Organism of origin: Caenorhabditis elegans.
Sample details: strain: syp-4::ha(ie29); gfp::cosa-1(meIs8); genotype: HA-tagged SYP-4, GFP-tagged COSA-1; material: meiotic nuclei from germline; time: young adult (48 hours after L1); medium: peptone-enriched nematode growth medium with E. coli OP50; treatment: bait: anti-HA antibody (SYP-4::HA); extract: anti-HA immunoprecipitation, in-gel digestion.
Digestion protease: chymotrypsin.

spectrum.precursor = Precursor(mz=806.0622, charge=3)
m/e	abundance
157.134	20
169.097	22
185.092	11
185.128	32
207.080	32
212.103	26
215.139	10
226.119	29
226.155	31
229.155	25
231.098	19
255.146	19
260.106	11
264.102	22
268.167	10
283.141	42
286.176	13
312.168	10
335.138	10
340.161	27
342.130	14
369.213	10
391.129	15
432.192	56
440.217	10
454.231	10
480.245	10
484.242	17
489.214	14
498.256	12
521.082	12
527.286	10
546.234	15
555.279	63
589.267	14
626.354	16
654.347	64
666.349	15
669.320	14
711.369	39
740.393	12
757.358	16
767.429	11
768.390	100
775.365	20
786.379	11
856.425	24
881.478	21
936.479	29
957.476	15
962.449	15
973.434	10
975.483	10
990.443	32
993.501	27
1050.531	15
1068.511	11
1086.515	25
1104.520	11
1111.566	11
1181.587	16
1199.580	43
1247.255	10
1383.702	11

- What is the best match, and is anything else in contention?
  LATTEC[Carbamidomethyl]VVTEIPKEEAVGGPAGGM 0.99

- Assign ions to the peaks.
  157.13 a2
185.13 b2
207.08 y2
212.10 int GGP
226.12 int GPA
264.10 y3
268.17 b3-H2O
283.14 int GGPA
286.18 b3
335.14 y4
369.21 b4-H2O
391.13 int TEC[Carbamidomethyl]
432.19 y5
484.24 int PKEE
489.21 y6
498.26 b5-H2O
546.23 y7
555.28 int PKEEA
654.35 int PKEEAV
757.36 b7-H2O
775.37 b7
856.43 b8-H2O
957.48 b9-H2O
975.48 b9
1086.52 b10-H2O
1104.52 b10
1199.58 y13

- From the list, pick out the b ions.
  b2, b3, b7, b9 and b10.

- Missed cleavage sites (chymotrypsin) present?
  missed=1; after L1.

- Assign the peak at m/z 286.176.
  m/z 286.176 is labelled b3, which refers to the first 3 residues (LAT), charge 1+.